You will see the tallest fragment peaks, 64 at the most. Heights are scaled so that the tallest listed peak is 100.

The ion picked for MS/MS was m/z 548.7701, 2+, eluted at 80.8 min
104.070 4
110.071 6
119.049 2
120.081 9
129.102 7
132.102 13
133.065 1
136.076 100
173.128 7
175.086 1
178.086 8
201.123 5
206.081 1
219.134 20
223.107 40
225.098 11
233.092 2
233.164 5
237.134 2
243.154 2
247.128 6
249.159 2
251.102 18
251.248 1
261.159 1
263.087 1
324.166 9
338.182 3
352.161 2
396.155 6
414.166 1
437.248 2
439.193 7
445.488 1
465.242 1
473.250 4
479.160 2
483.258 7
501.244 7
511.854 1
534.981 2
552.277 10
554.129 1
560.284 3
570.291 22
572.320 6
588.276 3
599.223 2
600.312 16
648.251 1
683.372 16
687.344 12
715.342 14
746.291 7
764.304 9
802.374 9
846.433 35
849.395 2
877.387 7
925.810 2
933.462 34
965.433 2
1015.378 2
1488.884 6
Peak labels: 110.071 -> immonium H, 132.102 -> y1, 136.076 -> immonium Y, 173.128 -> int(LS-CO), 201.123 -> int(LS), 223.107 -> a2, 225.098 -> int(SH), 233.092 -> b2-H2O, 237.134 -> int(HV), 247.128 -> y2, 251.102 -> b2, 324.166 -> int(SHV), 338.182 -> int(LSH), 352.161 -> int(HVD), 396.155 -> b3-H2O, 414.166 -> b3, 437.248 -> int(LSHV), 439.193 -> int(SHVD), 465.242 -> y4-H2O, 483.258 -> y4, 501.244 -> int(YLSH), 552.277 -> y5-H2O, 570.291 -> y5, 683.372 -> y6, 846.433 -> y7, 933.462 -> y8, 965.433 -> b8
Best match: YSYLSHVDL, 99%
Formula: C51H73N11O16
Intensity explained: 68%
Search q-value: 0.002
Protein: Coagulation factor VIII (F8, P00451)
Position in protein: 175-183
Taxon: Homo sapiens
Observed mass: 1095.526 Da

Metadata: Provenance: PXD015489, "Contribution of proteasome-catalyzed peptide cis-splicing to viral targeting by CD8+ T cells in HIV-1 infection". Organism of origin: Homo sapiens. Proteolytic digestion was not part of the sample preparation. The spectra were recorded on Orbitrap Fusion Lumos.